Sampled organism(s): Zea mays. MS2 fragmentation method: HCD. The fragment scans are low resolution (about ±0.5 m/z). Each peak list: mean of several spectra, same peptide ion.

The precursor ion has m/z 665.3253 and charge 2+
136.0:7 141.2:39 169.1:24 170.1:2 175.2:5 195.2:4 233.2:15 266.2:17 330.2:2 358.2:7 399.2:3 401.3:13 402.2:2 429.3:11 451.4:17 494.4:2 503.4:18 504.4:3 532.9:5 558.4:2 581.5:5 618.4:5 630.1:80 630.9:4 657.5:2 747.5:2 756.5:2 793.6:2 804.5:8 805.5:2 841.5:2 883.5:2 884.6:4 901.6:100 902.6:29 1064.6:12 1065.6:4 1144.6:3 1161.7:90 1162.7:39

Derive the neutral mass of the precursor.
Applying (m/z − 1.00728) × 2 yields 1328.636 Da.

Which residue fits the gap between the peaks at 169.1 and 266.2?
The residue matching the gap of 97.1 is proline (P), residue mass 97.1.

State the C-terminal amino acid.
R, arginine.

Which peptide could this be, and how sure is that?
{"APPYPGEDSLQR": "99%"}

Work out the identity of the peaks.
a2 (141.2) | b2 (169.1) | y1 (175.2) | b3 (266.2) | a4 (401.3) | b4 (429.3) | y8^2+ (451.4) | y4 (503.4) | y4 isotope (504.4) | y9^2+ (532.9) | y10^2+ (581.5) | y5 (618.4) | y11^2+ (630.1) | y6 (747.5) | y7 (804.5) | y7 isotope (805.5) | y8-H2O (883.5) | y8-NH3 (884.6) | y8 (901.6) | y8 isotope (902.6) | y9 (1064.6) | y9 isotope (1065.6) | y10-NH3 (1144.6) | y10 (1161.7) | y10 isotope (1162.7)